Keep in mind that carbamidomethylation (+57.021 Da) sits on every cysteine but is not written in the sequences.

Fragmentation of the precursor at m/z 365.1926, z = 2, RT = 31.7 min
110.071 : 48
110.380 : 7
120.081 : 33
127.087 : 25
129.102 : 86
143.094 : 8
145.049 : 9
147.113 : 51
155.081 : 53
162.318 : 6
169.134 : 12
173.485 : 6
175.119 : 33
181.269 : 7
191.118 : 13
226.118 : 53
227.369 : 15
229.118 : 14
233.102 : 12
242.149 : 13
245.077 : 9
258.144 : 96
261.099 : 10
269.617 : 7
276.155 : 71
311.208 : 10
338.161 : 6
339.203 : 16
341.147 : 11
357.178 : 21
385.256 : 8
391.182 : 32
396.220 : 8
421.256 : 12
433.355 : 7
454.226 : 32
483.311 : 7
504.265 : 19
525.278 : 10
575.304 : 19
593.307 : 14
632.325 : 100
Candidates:
#1 PGALDEK, 99%
PTMs: none; Formula: C31H52N8O12; Protein: ADP-ribosylation factor-like protein 8A (ARL8A, Q96BM9); Precursor neutral mass: 728.371 Da; Order not shown by the fragments: none
What each peak is:
632.325 y6
258.144 y2-18
129.102 y1-18
276.155 y2
155.081 b2
226.118 b3
147.113 y1
391.182 y3
454.226 b5
127.087 a2
357.178 int GALD
504.265 y4
575.304 y5
339.203 b4
229.118 int LD
242.149 int GAL
311.208 a4
245.077 int DE

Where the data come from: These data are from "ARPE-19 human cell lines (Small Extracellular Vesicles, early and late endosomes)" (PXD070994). organism=Homo sapiens. Sample details: strain: ARPE-19; material: late endosomes; genotype: wild type. For digestion, trypsin was used. For these measurements the instrument was Q Exactive HF.